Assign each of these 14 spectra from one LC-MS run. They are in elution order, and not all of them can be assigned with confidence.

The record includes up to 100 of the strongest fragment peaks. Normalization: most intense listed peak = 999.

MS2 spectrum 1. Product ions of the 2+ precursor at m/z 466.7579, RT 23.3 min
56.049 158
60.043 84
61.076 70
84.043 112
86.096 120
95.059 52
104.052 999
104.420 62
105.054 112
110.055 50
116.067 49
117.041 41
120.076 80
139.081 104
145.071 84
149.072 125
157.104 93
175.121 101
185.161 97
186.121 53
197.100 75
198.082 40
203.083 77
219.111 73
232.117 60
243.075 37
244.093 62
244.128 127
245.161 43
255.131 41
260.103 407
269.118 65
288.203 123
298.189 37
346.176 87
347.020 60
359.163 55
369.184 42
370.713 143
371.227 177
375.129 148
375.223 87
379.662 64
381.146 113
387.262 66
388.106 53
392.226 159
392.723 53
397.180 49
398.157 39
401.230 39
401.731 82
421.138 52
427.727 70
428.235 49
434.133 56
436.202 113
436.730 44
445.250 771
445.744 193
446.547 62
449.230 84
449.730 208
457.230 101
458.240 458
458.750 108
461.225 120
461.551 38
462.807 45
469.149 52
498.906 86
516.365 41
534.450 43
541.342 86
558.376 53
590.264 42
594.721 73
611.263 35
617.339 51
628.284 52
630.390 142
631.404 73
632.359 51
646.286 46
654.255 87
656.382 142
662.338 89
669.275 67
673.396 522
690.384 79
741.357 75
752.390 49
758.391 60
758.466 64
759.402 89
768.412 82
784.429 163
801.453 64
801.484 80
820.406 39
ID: MQDK(+43.01)VLR
Certainty: high, 90%
Modifications: carbamylation on K4
Calculated mass: 931.4909 Da
Share of listed intensity explained: 38%
Backbone bonds with an ion: 5 of 6
Stretches of unproven order: K4-V5
Peak assignments: 175.121: y1, 288.203: y2, 558.376: y4, 673.396: y5, 801.453: y6, 401.230: y6 2+, 260.103: b2, 375.129: b3, 758.391: b6, 541.342: y4-NH3, 656.382: y5-NH3, 784.429: y6-NH3, 392.226: y6-H2O 2+, 392.723: y6-NH3 2+, 243.075: b2-NH3, 628.284: b5-NH3, 741.357: b6-NH3, 458.240: p-NH3 2+, 84.043: imm. Q-NH3, 86.096: imm. L/I, 104.052: imm. M, 105.054: imm. M 13C

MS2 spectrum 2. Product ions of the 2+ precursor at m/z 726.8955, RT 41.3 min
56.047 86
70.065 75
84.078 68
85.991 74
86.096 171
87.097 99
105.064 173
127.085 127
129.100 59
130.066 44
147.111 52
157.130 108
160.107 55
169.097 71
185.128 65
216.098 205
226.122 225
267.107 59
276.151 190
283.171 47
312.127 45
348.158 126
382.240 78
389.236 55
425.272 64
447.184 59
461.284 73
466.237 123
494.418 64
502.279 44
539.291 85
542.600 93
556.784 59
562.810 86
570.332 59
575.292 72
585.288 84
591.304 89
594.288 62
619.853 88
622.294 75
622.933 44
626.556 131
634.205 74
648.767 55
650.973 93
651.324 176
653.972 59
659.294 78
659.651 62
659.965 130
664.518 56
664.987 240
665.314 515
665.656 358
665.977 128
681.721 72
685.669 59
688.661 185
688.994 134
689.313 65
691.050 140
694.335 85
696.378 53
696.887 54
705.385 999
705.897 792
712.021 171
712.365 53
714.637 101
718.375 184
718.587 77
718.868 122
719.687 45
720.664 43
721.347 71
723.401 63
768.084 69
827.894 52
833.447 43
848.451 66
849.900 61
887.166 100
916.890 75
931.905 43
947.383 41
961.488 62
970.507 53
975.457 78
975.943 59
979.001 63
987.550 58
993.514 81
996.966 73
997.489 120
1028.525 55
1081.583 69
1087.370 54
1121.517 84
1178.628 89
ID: SQIHQLK(+43.01)DAIEK
Certainty: low, 40%
Peak assignments: 147.111: y1, 276.151: y2, 389.236: y3, 575.292: y5, 987.550: y8, 562.810: y9 2+, 216.098: b2, 466.237: b4, 594.288: b5, 993.514: b8, 129.100: y1-H2O, 970.507: y8-NH3, 718.375: p-NH3 2+, 86.096: imm. L/I

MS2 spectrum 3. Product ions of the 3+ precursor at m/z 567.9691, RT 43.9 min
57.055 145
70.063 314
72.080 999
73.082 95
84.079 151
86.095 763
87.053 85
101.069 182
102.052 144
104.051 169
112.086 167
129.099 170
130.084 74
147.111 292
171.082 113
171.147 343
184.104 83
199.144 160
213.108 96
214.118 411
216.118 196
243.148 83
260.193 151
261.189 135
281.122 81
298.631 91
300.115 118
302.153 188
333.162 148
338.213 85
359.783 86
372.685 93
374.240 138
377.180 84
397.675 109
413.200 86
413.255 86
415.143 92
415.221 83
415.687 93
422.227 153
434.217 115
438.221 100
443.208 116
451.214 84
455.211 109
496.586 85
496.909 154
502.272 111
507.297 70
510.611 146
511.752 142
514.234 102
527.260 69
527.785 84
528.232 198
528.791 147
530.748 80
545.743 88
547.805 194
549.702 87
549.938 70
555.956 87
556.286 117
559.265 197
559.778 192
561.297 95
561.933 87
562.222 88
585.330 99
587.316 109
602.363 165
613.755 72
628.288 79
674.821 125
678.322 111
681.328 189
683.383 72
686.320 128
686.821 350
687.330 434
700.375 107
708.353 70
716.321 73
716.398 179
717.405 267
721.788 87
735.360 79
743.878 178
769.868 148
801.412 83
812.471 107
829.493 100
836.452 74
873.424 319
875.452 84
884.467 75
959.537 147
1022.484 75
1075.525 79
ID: VVDESTLEINGK(+43.01)QVK
Certainty: high, 90%
Modifications: carbamylation on K12
Calculated mass: 1700.8945 Da
Share of listed intensity explained: 28%
Backbone bonds with an ion: 7 of 14
Stretches of unproven order: D3-E4, S5-E8, G11-K12, Q13-V14
Peak assignments: 147.111: y1, 374.240: y3, 602.363: y5, 716.398: y6, 829.493: y7, 199.144: b2, 443.208: b4, 873.424: b8, 130.084: y1-NH3, 585.330: y5-NH3, 812.471: y7-NH3, 743.878: y13-NH3 2+, 171.147: a2, 415.221: a4, 72.080: imm. V, 86.095: imm. L/I, 73.082: imm. V 13C

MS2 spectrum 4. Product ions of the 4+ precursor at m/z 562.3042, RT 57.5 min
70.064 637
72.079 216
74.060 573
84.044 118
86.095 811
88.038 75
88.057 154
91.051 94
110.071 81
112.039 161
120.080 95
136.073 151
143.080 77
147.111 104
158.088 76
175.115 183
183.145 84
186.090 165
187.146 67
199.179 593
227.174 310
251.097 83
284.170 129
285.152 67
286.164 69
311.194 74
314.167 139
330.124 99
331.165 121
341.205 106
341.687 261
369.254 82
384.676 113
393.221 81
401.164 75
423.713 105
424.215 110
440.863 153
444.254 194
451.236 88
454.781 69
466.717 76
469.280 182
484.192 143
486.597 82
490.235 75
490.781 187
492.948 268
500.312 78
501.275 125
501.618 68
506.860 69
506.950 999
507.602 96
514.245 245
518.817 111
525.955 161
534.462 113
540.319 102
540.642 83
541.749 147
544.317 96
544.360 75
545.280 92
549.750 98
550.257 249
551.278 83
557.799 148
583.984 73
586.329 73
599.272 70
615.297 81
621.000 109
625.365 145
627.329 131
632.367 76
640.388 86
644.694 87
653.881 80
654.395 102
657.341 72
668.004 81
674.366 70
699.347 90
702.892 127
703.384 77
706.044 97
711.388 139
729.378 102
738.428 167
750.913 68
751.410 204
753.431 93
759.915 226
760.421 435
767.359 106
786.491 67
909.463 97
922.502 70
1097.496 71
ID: LIAAEETPDGGLVGHLQVKQK(+43.01)
Certainty: moderate, 70%
Lower-ranked matches: LIAAEETPDGGLVGHLQVK(+43.01)QK, very low, 20%
Positional isomers that this scan does not fully resolve.
Peak assignments under the best match: 786.491: y6, 490.781: y8 2+, 540.319: y9 2+, 625.365: y11 2+, 653.881: y12 2+, 711.388: y13 2+, 759.915: y14 2+, 506.950: y14 3+, 540.642: y15 3+, 227.174: b2, 369.254: b4, 627.329: b6, 702.892: y13-NH3 2+, 750.913: y14-H2O 2+, 751.410: y14-NH3 2+, 199.179: a2, 557.799: p-H2O 4+, 401.164: AAEE internal, 70.064: imm. P, 72.079: imm. V, 74.060: imm. T, 84.044: imm. E-H2O, 86.095: imm. L/I, 88.038: imm. D, 110.071: imm. H

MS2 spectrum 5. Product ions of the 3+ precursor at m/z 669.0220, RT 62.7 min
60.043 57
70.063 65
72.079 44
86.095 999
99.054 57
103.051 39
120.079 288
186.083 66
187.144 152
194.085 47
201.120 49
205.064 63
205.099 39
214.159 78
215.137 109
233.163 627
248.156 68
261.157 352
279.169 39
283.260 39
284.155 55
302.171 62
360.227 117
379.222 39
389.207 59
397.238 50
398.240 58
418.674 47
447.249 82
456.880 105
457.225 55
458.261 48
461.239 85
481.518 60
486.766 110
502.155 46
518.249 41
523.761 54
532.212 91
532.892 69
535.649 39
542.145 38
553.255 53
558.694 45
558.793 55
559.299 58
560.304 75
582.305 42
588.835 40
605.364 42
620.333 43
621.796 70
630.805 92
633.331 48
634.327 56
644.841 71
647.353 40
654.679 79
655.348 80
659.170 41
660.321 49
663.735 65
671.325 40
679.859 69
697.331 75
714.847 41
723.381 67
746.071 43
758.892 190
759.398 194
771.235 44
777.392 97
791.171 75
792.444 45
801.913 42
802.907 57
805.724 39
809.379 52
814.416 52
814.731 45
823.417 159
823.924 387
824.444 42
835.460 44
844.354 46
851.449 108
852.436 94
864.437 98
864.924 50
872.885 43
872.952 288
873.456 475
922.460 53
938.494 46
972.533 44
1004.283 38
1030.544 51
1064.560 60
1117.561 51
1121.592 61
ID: FIVEASAK(+43.01)SGHETFALVR
Certainty: low, 40%
Peak assignments: 835.460: y7, 972.533: y8, 486.766: y8 2+, 558.793: y10 2+, 679.859: y12 2+, 723.381: y13 2+, 758.892: y14 2+, 823.417: y15 2+, 872.952: y16 2+, 582.305: y16 3+, 261.157: b2, 360.227: b3, 560.304: b5, 814.416: y15-H2O 2+, 864.437: y16-NH3 2+, 233.163: a2, 72.079: imm. V, 86.095: imm. L/I, 120.079: imm. F, 559.299: y10 2+ 13C, 759.398: y14 2+ 13C, 873.456: y16 2+ 13C

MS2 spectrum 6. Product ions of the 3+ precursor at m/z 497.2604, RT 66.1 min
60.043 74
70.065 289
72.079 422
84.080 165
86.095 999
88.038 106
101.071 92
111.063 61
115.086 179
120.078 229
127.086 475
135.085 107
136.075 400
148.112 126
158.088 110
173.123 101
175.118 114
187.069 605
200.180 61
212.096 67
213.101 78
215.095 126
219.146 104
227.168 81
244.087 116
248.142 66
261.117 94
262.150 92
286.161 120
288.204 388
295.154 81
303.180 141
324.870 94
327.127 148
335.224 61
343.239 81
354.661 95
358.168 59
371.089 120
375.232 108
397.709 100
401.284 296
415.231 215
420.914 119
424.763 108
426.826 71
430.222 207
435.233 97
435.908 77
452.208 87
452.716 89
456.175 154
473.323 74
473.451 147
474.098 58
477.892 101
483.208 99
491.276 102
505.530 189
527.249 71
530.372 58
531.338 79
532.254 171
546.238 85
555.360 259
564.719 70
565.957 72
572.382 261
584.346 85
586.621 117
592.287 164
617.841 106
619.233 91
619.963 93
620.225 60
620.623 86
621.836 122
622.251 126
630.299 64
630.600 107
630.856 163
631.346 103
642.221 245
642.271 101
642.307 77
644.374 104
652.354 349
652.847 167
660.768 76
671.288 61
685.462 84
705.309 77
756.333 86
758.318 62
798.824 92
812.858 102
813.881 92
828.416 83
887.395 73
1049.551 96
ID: ADPNDEYLK(+43.01)LLR
Certainty: high, 90%
Modifications: carbamylation on K9
Calculated mass: 1488.7573 Da
Share of listed intensity explained: 36%
Backbone bonds with an ion: 7 of 11
Stretches of unproven order: A1-D2, P3-E6
Peak assignments: 175.118: y1, 288.204: y2, 401.284: y3, 572.382: y4, 685.462: y5, 343.239: y5 2+, 424.763: y6 2+, 652.354: y10 2+, 435.233: y10 3+, 187.069: b2, 642.221: b6, 158.088: y1-NH3, 555.360: y4-NH3, 327.127: DPN internal, 619.233: PNDEY internal, 70.065: imm. P, 86.095: imm. L/I, 88.038: imm. D, 136.075: imm. Y

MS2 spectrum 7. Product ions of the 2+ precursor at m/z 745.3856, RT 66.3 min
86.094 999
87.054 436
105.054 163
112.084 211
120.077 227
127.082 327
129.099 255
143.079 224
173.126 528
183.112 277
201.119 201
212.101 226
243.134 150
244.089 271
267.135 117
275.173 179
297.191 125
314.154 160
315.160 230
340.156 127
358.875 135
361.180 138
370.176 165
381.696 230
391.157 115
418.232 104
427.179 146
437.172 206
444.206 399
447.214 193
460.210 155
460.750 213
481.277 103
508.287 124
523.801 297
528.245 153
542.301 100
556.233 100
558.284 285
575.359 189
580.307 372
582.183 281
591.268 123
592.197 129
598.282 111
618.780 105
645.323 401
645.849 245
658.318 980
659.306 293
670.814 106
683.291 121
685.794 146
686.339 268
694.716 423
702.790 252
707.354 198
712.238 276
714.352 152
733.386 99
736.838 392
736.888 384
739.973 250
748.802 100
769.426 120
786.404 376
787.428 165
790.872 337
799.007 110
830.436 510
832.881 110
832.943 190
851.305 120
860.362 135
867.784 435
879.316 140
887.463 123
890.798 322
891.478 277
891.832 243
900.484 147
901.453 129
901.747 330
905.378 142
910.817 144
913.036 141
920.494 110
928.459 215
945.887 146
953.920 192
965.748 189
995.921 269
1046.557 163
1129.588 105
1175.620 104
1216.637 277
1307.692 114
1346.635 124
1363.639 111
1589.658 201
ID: SINEFLKPAEGER
Certainty: very high, 99%
Modifications: none
Calculated mass: 1488.7573 Da
Share of listed intensity explained: 28%
Backbone bonds with an ion: 7 of 12
Peptide ends: one end was not made by the enzyme
Stretches of unproven order: S1-I2, P8-E10, G11-R13
Peak assignments: 361.180: y3, 658.318: y6, 786.404: y7, 1046.557: y9, 1175.620: y10, 645.323: y11 2+, 201.119: b2, 315.160: b3, 444.206: b4, 591.268: b5, 1129.588: b10, 183.112: b2-H2O, 427.179: b4-NH3, 686.339: b6-H2O, 173.126: a2, 297.191: KPA internal, 391.157: NEF internal, 86.094: imm. L/I, 87.054: imm. N, 120.077: imm. F

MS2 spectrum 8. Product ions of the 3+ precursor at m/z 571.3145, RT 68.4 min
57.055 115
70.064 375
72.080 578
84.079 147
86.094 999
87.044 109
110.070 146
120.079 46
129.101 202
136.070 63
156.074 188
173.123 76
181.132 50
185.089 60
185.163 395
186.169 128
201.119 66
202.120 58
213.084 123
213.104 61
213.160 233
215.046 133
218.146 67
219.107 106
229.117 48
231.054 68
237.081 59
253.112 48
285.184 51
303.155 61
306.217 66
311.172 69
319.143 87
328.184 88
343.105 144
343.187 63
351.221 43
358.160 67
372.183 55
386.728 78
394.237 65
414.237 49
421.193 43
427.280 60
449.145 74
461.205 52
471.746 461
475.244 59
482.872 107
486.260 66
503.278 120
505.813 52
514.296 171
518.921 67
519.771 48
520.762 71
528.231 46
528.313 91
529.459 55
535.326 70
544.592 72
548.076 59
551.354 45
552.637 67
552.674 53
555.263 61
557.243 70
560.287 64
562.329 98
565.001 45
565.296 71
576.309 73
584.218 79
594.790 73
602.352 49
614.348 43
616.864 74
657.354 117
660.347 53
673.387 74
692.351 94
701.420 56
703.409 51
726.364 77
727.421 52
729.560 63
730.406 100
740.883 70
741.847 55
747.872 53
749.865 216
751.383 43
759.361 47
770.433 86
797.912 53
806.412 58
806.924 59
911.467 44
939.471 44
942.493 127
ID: SGVK(+43.01)LEIPDGAVLENK
Certainty: very low, 35%
Peak assignments: 503.278: y4, 602.352: y5, 673.387: y6, 730.406: y7, 942.493: y9, 471.746: y9 2+, 528.313: b5, 657.354: b6, 770.433: b7, 129.101: y1-H2O, 372.183: y3-H2O, 486.260: y4-NH3, 519.771: y10-NH3 2+, 70.064: imm. P, 72.080: imm. V, 86.094: imm. L/I

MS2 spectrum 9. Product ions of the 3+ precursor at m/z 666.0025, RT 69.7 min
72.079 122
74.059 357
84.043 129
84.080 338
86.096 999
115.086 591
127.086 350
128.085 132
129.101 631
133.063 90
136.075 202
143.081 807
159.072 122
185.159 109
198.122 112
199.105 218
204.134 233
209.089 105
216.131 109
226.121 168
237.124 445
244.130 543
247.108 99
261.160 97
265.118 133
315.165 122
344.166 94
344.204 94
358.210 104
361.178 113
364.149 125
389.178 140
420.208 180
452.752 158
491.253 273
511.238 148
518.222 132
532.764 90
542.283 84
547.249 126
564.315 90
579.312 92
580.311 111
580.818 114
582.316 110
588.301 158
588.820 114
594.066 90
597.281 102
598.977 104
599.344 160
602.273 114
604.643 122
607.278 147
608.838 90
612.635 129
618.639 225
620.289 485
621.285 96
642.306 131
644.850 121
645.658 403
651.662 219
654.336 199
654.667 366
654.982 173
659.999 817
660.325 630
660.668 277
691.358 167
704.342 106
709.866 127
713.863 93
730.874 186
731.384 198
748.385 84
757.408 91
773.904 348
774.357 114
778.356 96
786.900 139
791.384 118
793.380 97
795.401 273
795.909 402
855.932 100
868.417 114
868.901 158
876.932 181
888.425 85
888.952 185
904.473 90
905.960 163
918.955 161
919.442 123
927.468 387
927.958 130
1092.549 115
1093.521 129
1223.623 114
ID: AATYEEIKDAIK(+43.01)EASEGK
Certainty: high, 85%
Modifications: carbamylation on K12
Calculated mass: 1994.9797 Da
Share of listed intensity explained: 57%
Backbone bonds with an ion: 13 of 17
Stretches of unproven order: E6-I7, K8-D9, S15-E16
Peak assignments: 74.059: y1 2+, 204.134: y2, 420.208: y4, 491.253: y5, 620.289: y6, 791.384: y7, 904.473: y8, 730.874: y13 2+, 795.401: y14 2+, 876.932: y15 2+, 927.468: y16 2+, 618.639: y16 3+, 143.081: b2, 244.130: b3, 778.356: b7, 511.238: b9 2+, 129.101: y1-H2O, 315.165: y3-H2O, 237.124: y5-H2O 2+, 602.273: y6-H2O, 774.357: y7-NH3, 786.900: y14-NH3 2+, 868.417: y15-NH3 2+, 918.955: y16-NH3 2+, 226.121: b3-H2O, 389.178: b4-H2O, 518.222: b5-H2O, 888.425: b16-NH3 2+, 115.086: a2, 216.131: a3, 659.999: p-H2O 3+, 660.325: p-NH3 3+, 247.108: TY-H2O internal, 265.118: TY internal, 84.043: imm. E-H2O, 84.080: imm. K-NH3, 86.096: imm. L/I, 136.075: imm. Y, 795.909: y14 2+ 13C

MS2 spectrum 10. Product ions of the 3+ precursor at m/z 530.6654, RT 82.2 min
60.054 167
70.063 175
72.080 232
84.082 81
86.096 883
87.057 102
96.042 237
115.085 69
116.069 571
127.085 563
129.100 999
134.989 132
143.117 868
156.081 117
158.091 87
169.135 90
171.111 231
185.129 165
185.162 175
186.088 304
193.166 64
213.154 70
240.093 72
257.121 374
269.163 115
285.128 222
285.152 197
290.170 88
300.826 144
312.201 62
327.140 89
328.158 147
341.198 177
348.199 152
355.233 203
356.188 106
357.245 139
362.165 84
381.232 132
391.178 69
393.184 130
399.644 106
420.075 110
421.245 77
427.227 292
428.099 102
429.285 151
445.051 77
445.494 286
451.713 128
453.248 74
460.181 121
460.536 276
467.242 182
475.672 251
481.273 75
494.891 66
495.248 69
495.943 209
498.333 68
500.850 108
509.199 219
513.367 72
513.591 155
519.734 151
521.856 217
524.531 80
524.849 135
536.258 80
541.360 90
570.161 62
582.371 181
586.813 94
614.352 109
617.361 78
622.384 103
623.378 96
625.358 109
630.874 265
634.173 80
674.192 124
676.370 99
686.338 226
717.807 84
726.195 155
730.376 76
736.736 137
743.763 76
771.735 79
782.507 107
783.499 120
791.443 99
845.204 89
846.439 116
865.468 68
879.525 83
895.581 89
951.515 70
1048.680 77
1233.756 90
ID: AVNAAPK(+43.01)LGLALALKP
Certainty: high, 90%
Modifications: carbamylation on K7
Calculated mass: 1588.9665 Da
Share of listed intensity explained: 29%
Backbone bonds with an ion: 9 of 15
Stretches of unproven order: A1-V2, P6-K7, G9-A11, L12-A13, L14-K15
Peak assignments: 116.069: y1, 357.245: y3, 541.360: y5, 782.507: y8, 895.581: y9, 582.371: y11 2+, 171.111: b2, 285.152: b3, 356.188: b4, 427.227: b5, 617.361: b13 2+, 481.273: b10-NH3 2+, 143.117: a2, 257.121: NAA internal, 623.378: PK(+43.01)LGLA internal, 70.063: imm. P, 72.080: imm. V, 86.096: imm. L/I

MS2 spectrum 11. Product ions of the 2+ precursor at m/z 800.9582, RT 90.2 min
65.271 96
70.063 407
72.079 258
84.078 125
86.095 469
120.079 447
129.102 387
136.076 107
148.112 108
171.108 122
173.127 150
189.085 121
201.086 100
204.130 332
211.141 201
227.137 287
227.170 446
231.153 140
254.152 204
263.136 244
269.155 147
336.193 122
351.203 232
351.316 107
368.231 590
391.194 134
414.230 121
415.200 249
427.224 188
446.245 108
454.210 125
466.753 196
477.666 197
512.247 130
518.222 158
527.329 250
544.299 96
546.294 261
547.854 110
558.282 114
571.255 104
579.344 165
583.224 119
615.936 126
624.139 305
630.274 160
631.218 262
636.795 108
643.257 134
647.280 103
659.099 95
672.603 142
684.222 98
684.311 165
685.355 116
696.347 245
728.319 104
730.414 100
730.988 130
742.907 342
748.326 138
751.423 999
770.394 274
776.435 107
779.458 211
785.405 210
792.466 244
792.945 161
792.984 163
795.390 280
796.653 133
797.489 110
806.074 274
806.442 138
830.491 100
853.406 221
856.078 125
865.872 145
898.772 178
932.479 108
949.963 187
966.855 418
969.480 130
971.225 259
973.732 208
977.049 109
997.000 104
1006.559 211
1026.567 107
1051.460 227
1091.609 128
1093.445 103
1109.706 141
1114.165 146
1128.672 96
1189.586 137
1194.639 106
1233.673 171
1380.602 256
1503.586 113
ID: VPK(+43.01)VQEVVSQIFGK
Certainty: very low, 30%
Peak assignments: 351.203: y3, 1006.559: y9, 751.423: y13 2+, 368.231: b3, 129.102: y1-H2O, 742.907: y13-NH3 2+, 806.442: b7-NH3, 86.095: imm. L/I, 120.079: imm. F

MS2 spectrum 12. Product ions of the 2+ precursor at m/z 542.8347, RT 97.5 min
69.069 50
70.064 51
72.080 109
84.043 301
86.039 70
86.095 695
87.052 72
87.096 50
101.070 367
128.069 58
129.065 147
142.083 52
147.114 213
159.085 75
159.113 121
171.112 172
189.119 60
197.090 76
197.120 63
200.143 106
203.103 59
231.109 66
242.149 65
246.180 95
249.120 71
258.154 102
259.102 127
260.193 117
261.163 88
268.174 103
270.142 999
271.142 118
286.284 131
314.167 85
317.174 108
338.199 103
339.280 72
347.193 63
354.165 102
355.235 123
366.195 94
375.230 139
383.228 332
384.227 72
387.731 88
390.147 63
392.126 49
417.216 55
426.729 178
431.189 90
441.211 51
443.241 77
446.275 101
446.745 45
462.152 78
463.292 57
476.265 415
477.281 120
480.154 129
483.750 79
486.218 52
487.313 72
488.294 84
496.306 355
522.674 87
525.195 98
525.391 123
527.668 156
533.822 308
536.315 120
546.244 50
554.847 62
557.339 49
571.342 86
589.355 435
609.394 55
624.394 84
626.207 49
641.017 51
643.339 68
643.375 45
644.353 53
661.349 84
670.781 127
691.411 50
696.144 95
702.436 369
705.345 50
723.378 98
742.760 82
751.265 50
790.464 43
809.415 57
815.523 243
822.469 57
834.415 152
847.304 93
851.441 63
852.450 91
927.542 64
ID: (+27.99)-IQLLLTEVK
Certainty: high, 90%
Modifications: formylation on the N-terminus
Calculated mass: 1083.6540 Da
Share of listed intensity explained: 47%
Backbone bonds with an ion: 7 of 8
Stretches of unproven order: I1-Q2
Peak assignments: 147.114: y1, 246.180: y2, 375.230: y3, 476.265: y4, 589.355: y5, 702.436: y6, 815.523: y7, 270.142: b2, 383.228: b3, 496.306: b4, 609.394: b5, 571.342: y5-H2O, 463.292: y8-H2O 2+, 822.469: b7-NH3, 242.149: a2, 355.235: a3, 533.822: p-H2O 2+, 72.080: imm. V, 84.043: imm. E-H2O, 86.095: imm. L/I, 101.070: imm. Q

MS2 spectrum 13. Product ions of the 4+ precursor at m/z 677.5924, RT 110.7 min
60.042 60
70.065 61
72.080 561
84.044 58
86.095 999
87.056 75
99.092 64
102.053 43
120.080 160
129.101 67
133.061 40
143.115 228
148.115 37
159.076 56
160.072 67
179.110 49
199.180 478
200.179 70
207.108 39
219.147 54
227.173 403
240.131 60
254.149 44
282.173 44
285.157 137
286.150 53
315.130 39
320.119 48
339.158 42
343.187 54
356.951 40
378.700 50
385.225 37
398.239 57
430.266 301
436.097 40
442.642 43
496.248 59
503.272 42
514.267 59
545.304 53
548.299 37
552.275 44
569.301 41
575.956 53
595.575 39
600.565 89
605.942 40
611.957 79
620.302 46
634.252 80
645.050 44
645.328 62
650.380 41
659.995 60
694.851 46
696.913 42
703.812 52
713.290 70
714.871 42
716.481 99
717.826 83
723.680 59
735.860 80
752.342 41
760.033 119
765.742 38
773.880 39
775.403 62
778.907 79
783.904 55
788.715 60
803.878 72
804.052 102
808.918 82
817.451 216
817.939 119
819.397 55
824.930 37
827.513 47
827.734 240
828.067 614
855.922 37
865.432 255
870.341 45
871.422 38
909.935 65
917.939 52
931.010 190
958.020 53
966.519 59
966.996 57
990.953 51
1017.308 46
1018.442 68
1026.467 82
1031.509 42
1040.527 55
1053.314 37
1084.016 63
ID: no reliable match

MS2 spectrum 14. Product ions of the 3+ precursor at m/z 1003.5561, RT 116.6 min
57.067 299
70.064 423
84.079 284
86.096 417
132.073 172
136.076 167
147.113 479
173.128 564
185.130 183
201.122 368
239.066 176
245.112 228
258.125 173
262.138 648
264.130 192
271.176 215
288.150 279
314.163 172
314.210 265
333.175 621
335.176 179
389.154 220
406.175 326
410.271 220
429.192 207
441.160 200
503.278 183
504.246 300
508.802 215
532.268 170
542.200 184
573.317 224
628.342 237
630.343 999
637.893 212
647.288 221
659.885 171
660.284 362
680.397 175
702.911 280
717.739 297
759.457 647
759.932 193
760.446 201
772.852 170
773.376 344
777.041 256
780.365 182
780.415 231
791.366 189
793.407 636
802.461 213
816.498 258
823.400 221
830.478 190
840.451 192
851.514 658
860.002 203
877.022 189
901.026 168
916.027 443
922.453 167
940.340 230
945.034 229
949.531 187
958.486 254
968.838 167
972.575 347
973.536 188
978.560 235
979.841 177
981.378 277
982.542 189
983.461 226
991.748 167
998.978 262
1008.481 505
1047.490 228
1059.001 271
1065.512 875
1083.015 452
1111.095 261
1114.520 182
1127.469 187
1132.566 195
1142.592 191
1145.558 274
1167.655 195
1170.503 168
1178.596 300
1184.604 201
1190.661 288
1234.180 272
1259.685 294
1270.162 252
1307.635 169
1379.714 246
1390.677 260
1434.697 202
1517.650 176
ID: not identified

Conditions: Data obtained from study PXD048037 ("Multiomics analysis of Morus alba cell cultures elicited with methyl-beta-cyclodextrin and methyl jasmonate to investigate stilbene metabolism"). The analysed material came from Morus alba. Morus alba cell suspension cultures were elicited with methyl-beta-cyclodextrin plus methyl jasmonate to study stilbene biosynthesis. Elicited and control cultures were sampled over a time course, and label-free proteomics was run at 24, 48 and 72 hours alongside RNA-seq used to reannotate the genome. Recorded for this sample: material: suspension culture cells; extract: total protein, phenol extraction, tryptic digest. The digest was prepared with trypsin. Precursors were fragmented using CID; instrument: 6550 iFunnel Q-TOF LC/MS.